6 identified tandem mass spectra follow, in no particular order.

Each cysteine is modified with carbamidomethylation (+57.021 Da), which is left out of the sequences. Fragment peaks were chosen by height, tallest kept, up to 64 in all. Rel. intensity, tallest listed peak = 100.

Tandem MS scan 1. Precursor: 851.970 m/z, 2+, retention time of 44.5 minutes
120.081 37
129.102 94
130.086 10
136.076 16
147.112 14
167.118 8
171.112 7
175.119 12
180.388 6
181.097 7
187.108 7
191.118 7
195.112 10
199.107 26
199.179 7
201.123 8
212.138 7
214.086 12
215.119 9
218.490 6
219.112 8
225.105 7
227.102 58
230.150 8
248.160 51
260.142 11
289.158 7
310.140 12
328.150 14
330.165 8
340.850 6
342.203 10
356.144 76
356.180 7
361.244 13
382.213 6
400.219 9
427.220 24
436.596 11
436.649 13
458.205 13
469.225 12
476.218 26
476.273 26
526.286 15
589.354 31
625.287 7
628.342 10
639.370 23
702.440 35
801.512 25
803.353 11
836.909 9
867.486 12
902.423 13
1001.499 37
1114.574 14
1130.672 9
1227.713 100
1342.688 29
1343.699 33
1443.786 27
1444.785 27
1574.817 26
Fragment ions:
y1 +K: 147.11
y2 +T: 248.16
y3 +I: 361.24
y4 +D: 476.27
y5 +L: 589.35
y6 +I: 702.44
y7 +V: 801.51
y10 +TEV: 1130.67
y11 +P: 1227.71
y13 +SE: 1443.79
y14 +M: 1574.82
b2 +KM: 260.14
b4 +SE: 476.22
b7 +PTE: 803.35
b8 +V: 902.42
b9 +V: 1001.50
b10 +I: 1114.57
b12 +LD: 1342.69
y1-H2O: 129.10
y1-NH3: 130.09
y2-H2O: 230.15
b4-H2O: 458.21
internal-PT-CO: 171.11
internal-PT-H2O: 181.10
internal-PT: 199.11
internal-EP: 227.10
internal-EPT-H2O: 310.14
internal-EPT: 328.15
internal-TEV: 330.17
internal-ILD: 342.20
internal-PTEV: 427.22
internal-PTEVV: 526.29
internal-PTEVVI: 639.37
b12 13C: 1343.70
y13 13C: 1444.79
Plausible peptides:
  KMSEPTEVVILDITK, probability 0.99
Protein: Dynein axonemal intermediate chain 2 (DNAI2, Q9GZS0); Observed mass: 1701.925 Da; Order not shown by the fragments: S3-E4, T6-E7

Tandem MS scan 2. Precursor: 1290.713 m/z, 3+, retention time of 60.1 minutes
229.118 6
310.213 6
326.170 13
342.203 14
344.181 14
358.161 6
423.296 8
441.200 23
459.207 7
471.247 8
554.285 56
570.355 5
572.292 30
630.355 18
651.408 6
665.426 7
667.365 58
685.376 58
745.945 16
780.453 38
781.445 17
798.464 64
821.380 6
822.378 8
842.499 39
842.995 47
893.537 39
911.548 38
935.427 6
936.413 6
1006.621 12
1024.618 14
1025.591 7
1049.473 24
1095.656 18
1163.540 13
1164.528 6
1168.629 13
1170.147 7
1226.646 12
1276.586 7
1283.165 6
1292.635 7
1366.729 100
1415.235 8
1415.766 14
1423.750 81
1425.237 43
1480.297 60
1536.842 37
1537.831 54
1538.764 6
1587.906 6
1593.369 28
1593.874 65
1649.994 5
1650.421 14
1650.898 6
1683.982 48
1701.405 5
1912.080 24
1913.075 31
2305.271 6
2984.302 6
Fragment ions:
y6: 630.36
y11: 1095.66
y17: 1683.98
y17²⁺: 842.50
y19 +PM: 1912.08
y23²⁺: 1168.63
y27²⁺: 1366.73
y28²⁺ +N: 1423.75
y29²⁺ +L: 1480.30
y30²⁺ +L: 1536.84
y31²⁺ +L: 1593.37
b2 +ID: 229.12
b3 +L: 342.20
b4 +E: 471.25
b5 +T: 572.29
b6 +I: 685.38
b7 +L: 798.46
b8 +L: 911.55
b9 +L: 1024.62
y28-NH3²⁺: 1415.24
b5-H2O: 554.29
b6-H2O: 667.37
b7-H2O: 780.45
b8-H2O: 893.54
b9-H2O: 1006.62
internal-LET-H2O: 326.17
internal-LET: 344.18
internal-DLE: 358.16
internal-DLET: 459.21
y17²⁺ 13C: 843.00
y31²⁺ 13C: 1593.87
y19 13C: 1913.08
Plausible peptides:
  IDLETILLLNPALDSAEHPMPPPPLSPLALAPSSAIR, probability 0.90
Protein: Kinesin-like protein KIF2B (KIF2B, Q8N4N8); Observed mass: 3869.117 Da; Order not shown by the fragments: I1-D2, P11-D14, S15-H18, P19-M20, P21-S26, P27-A31, P32-R37

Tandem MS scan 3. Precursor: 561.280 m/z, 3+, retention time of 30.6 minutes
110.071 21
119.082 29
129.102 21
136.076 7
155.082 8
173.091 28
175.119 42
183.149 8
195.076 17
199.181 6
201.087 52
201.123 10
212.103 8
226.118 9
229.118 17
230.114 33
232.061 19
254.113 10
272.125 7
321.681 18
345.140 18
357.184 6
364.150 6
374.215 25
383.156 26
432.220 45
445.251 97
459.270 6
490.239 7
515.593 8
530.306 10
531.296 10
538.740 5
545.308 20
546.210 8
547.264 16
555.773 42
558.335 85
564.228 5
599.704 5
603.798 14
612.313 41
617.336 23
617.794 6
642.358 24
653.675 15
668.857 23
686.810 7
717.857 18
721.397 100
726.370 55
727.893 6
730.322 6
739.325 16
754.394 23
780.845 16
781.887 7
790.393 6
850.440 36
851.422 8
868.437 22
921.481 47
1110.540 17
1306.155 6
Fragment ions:
y1 +R: 175.12
y4 +NAV: 459.27
y5 +A: 530.31
y6 +S: 617.34
y7 +H: 754.39
y8 +N: 868.44
y10 +NQ: 1110.54
y10²⁺: 555.77
y11²⁺ +L: 612.31
y12²⁺ +L: 668.86
y13²⁺ +D: 726.37
y14²⁺ +Q: 790.39
b2 +TQ: 230.11
b3 +D: 345.14
y9-NH3²⁺: 490.24
y10-NH3²⁺: 547.26
y11-NH3²⁺: 603.80
y13-NH3²⁺: 717.86
y14-NH3²⁺: 781.89
b2-H2O: 212.10
H immonium: 110.07
Plausible peptides:
  TQDLLNQNHSANAVR isolated at M+1, probability 0.90
Protein: DNA-dependent metalloprotease SPRTN (SPRTN, Q9H040); Observed mass: 1680.818 Da (M+1 peak); Order not shown by the fragments: N6-Q7, N12-V14

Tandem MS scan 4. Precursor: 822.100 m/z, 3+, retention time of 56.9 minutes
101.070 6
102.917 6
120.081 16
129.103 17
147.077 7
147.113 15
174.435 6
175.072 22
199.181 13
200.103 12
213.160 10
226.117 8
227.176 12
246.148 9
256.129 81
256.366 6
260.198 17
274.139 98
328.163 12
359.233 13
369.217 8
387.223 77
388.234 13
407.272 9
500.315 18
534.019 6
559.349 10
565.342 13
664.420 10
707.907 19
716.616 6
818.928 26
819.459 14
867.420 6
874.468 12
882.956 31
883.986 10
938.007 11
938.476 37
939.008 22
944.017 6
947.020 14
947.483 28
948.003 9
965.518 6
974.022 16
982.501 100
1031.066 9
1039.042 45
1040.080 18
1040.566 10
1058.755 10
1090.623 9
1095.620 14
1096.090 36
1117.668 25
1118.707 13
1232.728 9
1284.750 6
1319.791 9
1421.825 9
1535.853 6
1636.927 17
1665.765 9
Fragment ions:
y1 +K: 147.11
y2 +L: 260.20
y3 +F: 407.27
y5 +SA: 565.34
y10: 1117.67
y15²⁺: 818.93
y16²⁺ +Q: 882.96
y18²⁺ +AQ: 982.50
y19²⁺ +I: 1039.04
b2 +SS: 175.07
b3 +V: 274.14
b4 +L: 387.22
b5 +I: 500.32
y1-H2O: 129.10
y17-NH3²⁺: 938.48
b3-H2O: 256.13
b4-H2O: 369.22
a2: 147.08
a3: 246.15
internal-LI-CO: 199.18
internal-AQ: 200.10
internal-VL: 213.16
internal-LI: 227.18
internal-AQQ: 328.16
Q immonium: 101.07
F immonium: 120.08
Plausible peptides:
  SSVLIAQQTDTSDPEKVVSAFLK isolated at M+1, probability 0.85
  anything else, probability 0.15
Protein: Ran GTPase-activating protein 1 (RANGAP1, P46060); Observed mass: 2463.278 Da (M+1 peak); Order not shown by the fragments: A6-Q7, T9-D13, P14-V18, S19-A20

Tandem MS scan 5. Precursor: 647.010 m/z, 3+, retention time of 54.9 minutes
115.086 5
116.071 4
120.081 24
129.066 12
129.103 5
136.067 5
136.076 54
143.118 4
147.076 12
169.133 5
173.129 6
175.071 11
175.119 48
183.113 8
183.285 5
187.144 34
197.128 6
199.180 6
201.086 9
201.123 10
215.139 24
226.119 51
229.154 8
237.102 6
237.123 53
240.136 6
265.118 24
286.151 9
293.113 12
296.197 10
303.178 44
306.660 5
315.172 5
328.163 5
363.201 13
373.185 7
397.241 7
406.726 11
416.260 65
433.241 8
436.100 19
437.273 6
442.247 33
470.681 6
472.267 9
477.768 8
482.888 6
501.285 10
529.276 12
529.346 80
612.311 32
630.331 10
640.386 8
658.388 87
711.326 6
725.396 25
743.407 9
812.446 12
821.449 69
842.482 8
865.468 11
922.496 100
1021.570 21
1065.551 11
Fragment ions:
y1 +R: 175.12
y2 +Q: 303.18
y3 +L: 416.26
y4 +L: 529.35
y5 +E: 658.39
y6 +Y: 821.45
y7 +T: 922.50
y8 +V: 1021.57
b2 +SS: 175.07
y2-NH3: 286.15
y5-H2O: 640.39
a2: 147.08
internal-VT-CO: 173.13
internal-VT-H2O: 183.11
internal-TL-CO: 187.14
internal-TL-H2O: 197.13
internal-VT: 201.12
internal-TL: 215.14
internal-TY-CO: 237.12
internal-TY: 265.12
internal-YE: 293.11
F immonium: 120.08
Y immonium: 136.08
Plausible peptides:
  SSPQ(deam)FGVTLVTYELLQR, probability 0.85
  SSPQFGVTLVTYELLQR isolated at M+1, probability 0.10
Protein: Electrogenic aspartate/glutamate antiporter SLC25A12, mitochondrial (SLC25A12, O75746); Observed mass: 1938.008 Da; Order not shown by the fragments: P3-L9

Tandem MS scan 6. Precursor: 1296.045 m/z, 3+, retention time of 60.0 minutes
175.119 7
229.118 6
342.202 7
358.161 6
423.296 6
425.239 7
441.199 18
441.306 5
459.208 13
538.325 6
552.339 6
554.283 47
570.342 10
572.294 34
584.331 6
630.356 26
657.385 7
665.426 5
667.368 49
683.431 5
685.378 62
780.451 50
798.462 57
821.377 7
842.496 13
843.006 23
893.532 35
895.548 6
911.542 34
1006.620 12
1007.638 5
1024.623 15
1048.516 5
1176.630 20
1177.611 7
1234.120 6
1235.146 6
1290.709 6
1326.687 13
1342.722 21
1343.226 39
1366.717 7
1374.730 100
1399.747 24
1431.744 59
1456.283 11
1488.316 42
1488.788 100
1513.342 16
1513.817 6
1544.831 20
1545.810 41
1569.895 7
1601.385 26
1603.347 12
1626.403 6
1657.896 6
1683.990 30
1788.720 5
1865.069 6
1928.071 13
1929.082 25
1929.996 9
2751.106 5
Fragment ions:
y1 +R: 175.12
y6: 630.36
y17: 1683.99
y17²⁺: 842.50
y19 +PM(ox): 1928.07
y23²⁺: 1176.63
y24²⁺ +D: 1234.12
y27²⁺ +PAL: 1374.73
y28²⁺ +N: 1431.74
y29²⁺ +L: 1488.32
y30²⁺ +L: 1544.83
y31²⁺ +L: 1601.39
y32²⁺ +I: 1657.90
b2 +ID: 229.12
b3 +L: 342.20
b5 +ET: 572.29
b6 +I: 685.38
b7 +L: 798.46
b8 +L: 911.54
b9 +L: 1024.62
y16-NH3: 1569.90
y27-CH4SO²⁺: 1342.72
y28-CH4SO²⁺: 1399.75
y29-CH4SO²⁺: 1456.28
b5-H2O: 554.28
b6-H2O: 667.37
b7-H2O: 780.45
b8-H2O: 893.53
b9-H2O: 1006.62
a6: 657.39
internal-DLE: 358.16
internal-TILL: 441.31
internal-DLET: 459.21
y27-CH4SO²⁺ 13C: 1343.23
y19 13C: 1929.08
Plausible peptides:
  IDLETILLLNPALDSAEHPM(ox)PPPPLSPLALAPSSAIR, probability 0.90
Protein: Kinesin-like protein KIF2B (KIF2B, Q8N4N8); Observed mass: 3885.113 Da; Order not shown by the fragments: I1-D2, E4-T5, P11-L13, S15-H18, P19-M20, P21-A31, P32-I36

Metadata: Sample: Homo sapiens. Proteins were digested with trypsin. The fragmentation method was HCD.